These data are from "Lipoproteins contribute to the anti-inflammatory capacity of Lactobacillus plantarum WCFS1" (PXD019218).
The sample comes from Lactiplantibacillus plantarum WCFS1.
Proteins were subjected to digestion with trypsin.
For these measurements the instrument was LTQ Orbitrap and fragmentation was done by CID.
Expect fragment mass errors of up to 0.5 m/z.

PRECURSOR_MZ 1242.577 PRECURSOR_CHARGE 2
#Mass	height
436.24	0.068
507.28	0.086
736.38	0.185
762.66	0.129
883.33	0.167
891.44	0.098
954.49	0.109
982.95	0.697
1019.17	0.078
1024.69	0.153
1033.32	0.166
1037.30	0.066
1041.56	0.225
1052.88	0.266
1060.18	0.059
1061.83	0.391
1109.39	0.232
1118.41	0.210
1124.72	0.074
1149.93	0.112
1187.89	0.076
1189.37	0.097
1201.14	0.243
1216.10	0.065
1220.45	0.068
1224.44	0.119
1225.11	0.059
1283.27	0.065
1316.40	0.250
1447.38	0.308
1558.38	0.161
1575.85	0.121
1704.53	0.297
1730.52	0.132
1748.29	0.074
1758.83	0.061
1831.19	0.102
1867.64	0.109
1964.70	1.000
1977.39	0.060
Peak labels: y4 at 436.24, y5 +A at 507.28, y7 +TQ at 736.38, y8 +F at 883.33, y9 +A at 954.49, y10 +S at 1041.56, y11 +C(cam) at 1201.14, y12 +D at 1316.40, y13 +M at 1447.38, y15 +EQ at 1704.53, y16 +Y at 1867.64, y17 +P at 1964.70, y17++ at 982.95, y18++ +T at 1033.32, y19++ +G at 1061.83, y20++ +I at 1118.41, b9 at 1037.30, b11 +MD at 1283.27, y14-NH3 at 1558.38, y19-H2O++ at 1052.88, y20-H2O++ at 1109.39, b8-H2O at 891.44, b9-H2O at 1019.17, b15-H2O at 1730.52
Peptide candidates:
1) TFIGTPYEQMDC(cam)SAFTQAAFAK	99%
Molecular formula: C111H162N26O35S2; Matched intensity: 80%; Backbone bonds with an ion: 15 of 21; Order not shown by the fragments: T1-F2, E8-Q9, T16-Q17, A19-K22